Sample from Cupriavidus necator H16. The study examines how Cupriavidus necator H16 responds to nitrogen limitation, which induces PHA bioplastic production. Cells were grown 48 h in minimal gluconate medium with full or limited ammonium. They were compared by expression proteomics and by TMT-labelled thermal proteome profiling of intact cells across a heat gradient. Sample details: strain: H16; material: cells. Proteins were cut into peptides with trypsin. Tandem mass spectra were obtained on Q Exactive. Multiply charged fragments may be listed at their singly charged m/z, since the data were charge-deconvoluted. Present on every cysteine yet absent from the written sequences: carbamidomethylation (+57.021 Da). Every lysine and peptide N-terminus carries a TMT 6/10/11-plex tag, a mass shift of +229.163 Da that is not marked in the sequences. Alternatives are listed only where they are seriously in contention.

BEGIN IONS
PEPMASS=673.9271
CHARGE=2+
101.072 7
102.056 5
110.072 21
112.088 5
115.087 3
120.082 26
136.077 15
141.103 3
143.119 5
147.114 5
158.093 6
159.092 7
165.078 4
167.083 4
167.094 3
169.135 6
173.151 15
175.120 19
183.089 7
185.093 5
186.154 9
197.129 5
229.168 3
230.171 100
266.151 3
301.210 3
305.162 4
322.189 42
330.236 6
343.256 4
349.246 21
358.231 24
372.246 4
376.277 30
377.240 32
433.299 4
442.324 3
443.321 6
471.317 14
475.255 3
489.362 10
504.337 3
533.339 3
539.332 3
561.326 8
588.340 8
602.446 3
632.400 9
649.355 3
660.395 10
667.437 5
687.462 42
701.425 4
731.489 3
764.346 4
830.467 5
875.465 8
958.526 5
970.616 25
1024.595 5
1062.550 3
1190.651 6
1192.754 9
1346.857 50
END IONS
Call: FPSVPTLK [confident]
PTMs: only the fixed ones
Bonds covered: 5 of 7
Annotation: F immonium (120.08), intact tag (230.17), a1 (349.25), y1 (376.28), b1 (377.24), y2 (489.36), b3 (561.33), a4 (632.40), b4 (660.40), y4 (687.46), y7 (970.62), p (1346.86)